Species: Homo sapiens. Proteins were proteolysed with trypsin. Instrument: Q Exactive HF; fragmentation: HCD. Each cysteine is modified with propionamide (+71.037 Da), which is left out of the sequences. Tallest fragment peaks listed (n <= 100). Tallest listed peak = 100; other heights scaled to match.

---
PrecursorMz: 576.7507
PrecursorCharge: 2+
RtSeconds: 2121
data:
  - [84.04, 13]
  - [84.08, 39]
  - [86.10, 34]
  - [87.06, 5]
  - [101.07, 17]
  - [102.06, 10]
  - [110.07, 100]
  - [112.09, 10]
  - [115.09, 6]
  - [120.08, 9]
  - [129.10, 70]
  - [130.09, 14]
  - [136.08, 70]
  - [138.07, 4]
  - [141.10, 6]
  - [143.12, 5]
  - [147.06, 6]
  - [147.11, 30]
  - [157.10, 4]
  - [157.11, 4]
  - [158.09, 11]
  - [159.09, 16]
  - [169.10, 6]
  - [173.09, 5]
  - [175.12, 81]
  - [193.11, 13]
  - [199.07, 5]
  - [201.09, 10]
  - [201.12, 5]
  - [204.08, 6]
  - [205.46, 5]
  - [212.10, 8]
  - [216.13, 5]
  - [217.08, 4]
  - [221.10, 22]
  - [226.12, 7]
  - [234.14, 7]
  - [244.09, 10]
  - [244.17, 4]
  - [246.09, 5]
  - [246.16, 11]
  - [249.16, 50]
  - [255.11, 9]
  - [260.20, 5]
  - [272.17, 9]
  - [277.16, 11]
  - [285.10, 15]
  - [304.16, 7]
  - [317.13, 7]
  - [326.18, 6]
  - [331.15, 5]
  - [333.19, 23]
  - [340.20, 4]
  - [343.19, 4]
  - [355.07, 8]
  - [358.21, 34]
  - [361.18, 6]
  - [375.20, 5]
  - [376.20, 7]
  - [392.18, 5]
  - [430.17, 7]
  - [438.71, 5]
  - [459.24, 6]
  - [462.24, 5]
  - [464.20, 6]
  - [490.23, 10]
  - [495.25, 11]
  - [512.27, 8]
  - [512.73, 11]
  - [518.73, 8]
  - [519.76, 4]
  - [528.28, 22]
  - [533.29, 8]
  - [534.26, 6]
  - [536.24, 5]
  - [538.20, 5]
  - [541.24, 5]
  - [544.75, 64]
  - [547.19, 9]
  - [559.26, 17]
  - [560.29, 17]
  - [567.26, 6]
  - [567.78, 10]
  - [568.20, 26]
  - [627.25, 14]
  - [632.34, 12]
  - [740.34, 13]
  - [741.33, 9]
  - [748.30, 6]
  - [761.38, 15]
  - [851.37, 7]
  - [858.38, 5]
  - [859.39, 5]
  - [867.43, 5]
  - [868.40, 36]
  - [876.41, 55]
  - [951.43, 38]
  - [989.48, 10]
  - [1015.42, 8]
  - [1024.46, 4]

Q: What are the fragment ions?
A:
84.04 imm(Q-17)
86.10 imm(L/I)
101.07 imm(Q)
110.07 imm(H)
112.09 imm(R-17)
136.08 imm(Y)
157.11 y1-18
158.09 y1-17
175.12 y1
221.10 b2-64
285.10 b2
464.20 y3
544.75 parent-64^2+
627.25 y4
740.34 y5
851.37 y6-17
868.40 y6
951.43 y7-64

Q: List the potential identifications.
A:
#1 HM[+15.9949]QLYCDR [99%]